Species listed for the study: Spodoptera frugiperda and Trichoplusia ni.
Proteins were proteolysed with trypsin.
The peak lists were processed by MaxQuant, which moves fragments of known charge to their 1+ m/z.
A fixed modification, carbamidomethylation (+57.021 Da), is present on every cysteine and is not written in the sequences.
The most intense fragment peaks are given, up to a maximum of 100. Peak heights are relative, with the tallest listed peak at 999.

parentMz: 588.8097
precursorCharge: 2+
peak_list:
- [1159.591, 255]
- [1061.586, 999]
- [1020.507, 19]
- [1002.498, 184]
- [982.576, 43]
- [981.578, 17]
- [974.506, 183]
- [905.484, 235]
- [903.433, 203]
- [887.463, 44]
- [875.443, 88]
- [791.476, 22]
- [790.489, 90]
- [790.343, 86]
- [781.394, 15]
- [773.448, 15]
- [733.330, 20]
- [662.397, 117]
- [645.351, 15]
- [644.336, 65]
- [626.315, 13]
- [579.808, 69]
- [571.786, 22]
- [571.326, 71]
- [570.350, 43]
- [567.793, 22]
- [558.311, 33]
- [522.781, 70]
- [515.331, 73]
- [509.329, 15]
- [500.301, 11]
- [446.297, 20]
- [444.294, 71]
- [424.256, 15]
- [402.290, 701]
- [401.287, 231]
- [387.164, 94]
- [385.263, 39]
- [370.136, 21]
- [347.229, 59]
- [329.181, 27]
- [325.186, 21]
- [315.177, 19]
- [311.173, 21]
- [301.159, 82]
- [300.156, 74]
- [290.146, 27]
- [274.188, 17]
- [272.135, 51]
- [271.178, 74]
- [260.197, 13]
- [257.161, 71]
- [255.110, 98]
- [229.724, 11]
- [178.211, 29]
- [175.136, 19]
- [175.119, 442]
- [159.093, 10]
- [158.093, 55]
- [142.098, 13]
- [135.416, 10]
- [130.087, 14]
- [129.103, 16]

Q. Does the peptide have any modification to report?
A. No, none.

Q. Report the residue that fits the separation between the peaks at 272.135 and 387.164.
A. Subtraction gives 115.029, which matches the residue mass of aspartate (D) (115.027).

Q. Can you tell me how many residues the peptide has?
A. Its length is 10 residues.

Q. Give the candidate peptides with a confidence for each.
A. DRDQFAGLVR
Assignment confidence: 0.99

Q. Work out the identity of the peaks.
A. 158.093 y1-NH3; 175.119 y1; 255.110 b2-NH3; 257.161 y2-NH3; 272.135 b2; 274.188 y2; 370.136 b3-NH3; 387.164 b3; 444.294 y4; 515.331 y5; 522.781 y9-NH3++; 579.808 p-H2O++; 662.397 y6; 733.330 b6; 790.343 b7; 875.443 a8; 887.463 y8-H2O; 903.433 b8; 905.484 y8; 974.506 a9; 1002.498 b9; 1061.586 y9

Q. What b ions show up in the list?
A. b2, b3, b6, b7, b8 and b9.

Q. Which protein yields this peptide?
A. Flotillin-2 isoform X1 (LOC118274661, A0A9R0ENR5, Spodoptera frugiperda), residues 126 to 135 (other genes whose proteins hold it: 2).

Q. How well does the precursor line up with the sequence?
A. That is an error of +0.1 ppm, since the calculated m/z is 588.8096.